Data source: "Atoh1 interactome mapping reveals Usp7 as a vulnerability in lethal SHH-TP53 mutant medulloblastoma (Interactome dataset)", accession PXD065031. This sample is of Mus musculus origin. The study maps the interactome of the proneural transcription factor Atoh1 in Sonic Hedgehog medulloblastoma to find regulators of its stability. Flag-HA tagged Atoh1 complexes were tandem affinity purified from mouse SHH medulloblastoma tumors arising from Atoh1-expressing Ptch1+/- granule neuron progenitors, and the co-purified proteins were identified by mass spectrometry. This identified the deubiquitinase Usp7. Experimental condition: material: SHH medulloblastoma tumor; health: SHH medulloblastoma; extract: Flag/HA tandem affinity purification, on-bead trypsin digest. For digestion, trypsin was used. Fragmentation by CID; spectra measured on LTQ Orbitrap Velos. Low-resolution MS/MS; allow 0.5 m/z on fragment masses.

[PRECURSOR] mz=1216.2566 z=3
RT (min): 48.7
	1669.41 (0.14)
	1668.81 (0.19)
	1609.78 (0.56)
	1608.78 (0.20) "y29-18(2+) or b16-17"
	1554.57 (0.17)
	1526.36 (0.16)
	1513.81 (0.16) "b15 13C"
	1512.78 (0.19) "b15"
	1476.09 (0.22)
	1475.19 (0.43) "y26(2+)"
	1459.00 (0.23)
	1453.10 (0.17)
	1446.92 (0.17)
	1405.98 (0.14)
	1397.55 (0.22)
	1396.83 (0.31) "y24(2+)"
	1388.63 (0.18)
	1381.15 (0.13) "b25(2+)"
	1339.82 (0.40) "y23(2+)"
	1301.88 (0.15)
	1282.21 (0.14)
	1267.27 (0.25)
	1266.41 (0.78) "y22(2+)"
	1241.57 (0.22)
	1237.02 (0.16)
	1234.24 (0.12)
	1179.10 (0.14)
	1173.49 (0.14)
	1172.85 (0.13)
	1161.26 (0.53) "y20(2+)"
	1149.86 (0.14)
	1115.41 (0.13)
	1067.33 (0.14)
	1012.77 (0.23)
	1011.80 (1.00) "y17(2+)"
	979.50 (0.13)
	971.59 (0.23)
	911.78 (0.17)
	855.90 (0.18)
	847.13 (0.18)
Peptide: TPITQGTGVNFPIGEIPSQPYYHDM[+15.9949]NSGVNLQR
Certainty: strong, 85%
Alternatives: anything else [very weak, 15%]
Modified residues: oxidation on M25
Calculated monoisotopic mass: 3645.7522 Da
Explained intensity: 43%
Backbone bonds with an ion: 8 of 32
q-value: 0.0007
Neutral mass: 3645.748 Da